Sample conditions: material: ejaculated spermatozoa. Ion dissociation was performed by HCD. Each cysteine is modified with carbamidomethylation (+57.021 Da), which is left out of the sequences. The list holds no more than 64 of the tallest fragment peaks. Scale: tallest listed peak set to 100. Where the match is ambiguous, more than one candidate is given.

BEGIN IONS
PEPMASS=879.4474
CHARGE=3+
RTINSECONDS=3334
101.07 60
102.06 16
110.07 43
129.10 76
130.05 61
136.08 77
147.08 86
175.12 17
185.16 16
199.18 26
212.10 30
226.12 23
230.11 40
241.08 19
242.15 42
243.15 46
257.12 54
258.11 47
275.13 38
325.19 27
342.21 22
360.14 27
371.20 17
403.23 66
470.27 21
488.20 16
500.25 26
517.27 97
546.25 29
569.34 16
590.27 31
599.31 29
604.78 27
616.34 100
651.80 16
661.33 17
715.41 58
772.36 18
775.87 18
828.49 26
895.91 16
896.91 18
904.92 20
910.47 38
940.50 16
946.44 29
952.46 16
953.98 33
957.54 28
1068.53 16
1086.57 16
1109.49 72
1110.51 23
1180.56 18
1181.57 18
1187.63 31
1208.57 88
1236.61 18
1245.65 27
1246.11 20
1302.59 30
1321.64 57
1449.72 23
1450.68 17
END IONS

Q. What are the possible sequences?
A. GRTQGGSQSSYVLQTEELVVNKQQ (prob. 99%)

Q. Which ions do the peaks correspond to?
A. [(101.07, "Q immonium"), (102.06, "E immonium"), (130.05, "y1-NH3"), (136.08, "Y immonium"), (147.08, "y1"), (212.10, "int. TQ-H2O"), (230.11, "int. TQ"), (242.15, "int. LQ"), (243.15, "int. NK"), (257.12, "y2-H2O"), (258.11, "y2-NH3"), (275.13, "y2"), (360.14, "int. TEE"), (403.23, "y3"), (470.27, "y8-H2O²⁺"), (488.20, "int. QTEE"), (500.25, "y4-NH3"), (517.27, "y4"), (546.25, "b11-H2O²⁺"), (599.31, "y5-NH3"), (604.78, "b12²⁺"), (616.34, "y5"), (661.33, "b13²⁺"), (715.41, "y6"), (772.36, "b8"), (775.87, "b15²⁺"), (828.49, "y7"), (895.91, "b17-H2O²⁺"), (904.92, "b17²⁺"), (940.50, "y8-NH3"), (946.44, "b10"), (952.46, "b18-H2O²⁺"), (957.54, "y8"), (1086.57, "y9"), (1109.49, "b11"), (1187.63, "y10"), (1208.57, "b12"), (1236.61, "b23-H2O²⁺"), (1245.65, "b23²⁺"), (1321.64, "b13"), (1449.72, "b14")]

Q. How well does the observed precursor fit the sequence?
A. Calculation gives m/z 879.4473, hence an error of +0.1 ppm.